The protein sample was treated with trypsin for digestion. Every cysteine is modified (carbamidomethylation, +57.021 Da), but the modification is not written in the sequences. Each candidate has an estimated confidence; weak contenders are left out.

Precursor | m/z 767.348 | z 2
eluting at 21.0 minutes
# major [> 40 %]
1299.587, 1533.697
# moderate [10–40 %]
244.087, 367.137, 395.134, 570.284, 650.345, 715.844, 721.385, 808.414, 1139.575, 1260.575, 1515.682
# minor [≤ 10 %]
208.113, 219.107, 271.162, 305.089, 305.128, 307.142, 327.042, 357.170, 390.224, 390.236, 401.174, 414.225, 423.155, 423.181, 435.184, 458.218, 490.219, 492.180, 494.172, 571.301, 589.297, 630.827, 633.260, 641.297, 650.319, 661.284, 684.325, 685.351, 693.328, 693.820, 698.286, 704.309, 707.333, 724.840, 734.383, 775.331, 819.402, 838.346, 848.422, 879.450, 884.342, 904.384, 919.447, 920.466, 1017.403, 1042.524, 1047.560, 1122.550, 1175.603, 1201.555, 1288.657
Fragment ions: a3 (367.137), y3 (390.236), b3 (395.134), b4 (492.180), y10++ (570.284), y11-H2O++ (641.297), y5 (650.345), y6 (721.385), y7 (808.414), y8 (879.450), b8 (884.342), y9 (1042.524), y10-NH3 (1122.550), y10 (1139.575), y11 (1299.587), precursor (1533.697)
Candidates:
#1 SFCPYASAPYKDK (99%)
Elemental formula: C70H100N16O21S | Monoisotopic mass: 1532.6970 Da | Explained intensity: 63% | Observed mass: 1532.681 Da | Order taken from the database: S1-F2, P9-Y10, K11-K13